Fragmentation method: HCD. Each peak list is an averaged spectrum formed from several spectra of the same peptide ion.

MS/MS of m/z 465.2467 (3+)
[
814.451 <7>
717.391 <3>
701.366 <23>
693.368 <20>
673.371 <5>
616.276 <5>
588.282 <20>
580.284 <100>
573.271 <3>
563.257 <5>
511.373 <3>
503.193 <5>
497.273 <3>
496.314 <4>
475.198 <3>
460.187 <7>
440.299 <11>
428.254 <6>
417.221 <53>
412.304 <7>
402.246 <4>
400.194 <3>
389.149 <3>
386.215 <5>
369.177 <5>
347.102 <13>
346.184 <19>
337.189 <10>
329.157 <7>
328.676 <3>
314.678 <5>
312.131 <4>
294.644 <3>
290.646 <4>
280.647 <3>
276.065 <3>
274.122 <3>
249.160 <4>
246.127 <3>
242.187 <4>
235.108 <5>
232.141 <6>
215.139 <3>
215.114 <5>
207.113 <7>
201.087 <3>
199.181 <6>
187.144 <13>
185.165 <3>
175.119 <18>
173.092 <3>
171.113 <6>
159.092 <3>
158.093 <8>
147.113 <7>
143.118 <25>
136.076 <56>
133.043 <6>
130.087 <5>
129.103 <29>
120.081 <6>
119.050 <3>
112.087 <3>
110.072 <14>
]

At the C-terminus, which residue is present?
R, arginine.

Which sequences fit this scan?
1. LKADC[Carbamidomethyl]LLYANGR, probability 99%

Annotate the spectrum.
175.119 y1, 232.141 y2, 346.184 y3, 417.221 y4, 580.284 y5, 290.646 y5 2+, 693.368 y6, 242.187 b2, 428.254 b4, 588.282 b5, 294.644 b5 2+, 701.366 b6, 814.451 b7, 158.093 y1-NH3, 215.114 y2-NH3, 329.157 y3-NH3, 400.194 y4-NH3, 563.257 y5-NH3, 673.371 a6, 207.113 int. YA-CO, 235.108 int. YA, 246.127 int. C[Carbamidomethyl]L-CO, 274.122 int. C[Carbamidomethyl]L, 276.065 int. DC[Carbamidomethyl], 347.102 int. ADC[Carbamidomethyl], 389.149 int. DC[Carbamidomethyl]L, 460.187 int. ADC[Carbamidomethyl]L, 475.198 int. KADC[Carbamidomethyl], 112.087 imm R-NH3, 133.043 imm C(cam), 136.076 imm Y

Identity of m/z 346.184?
Assignment for m/z 346.184: y3, i.e. the last 3 residues (NGR), charge 1+.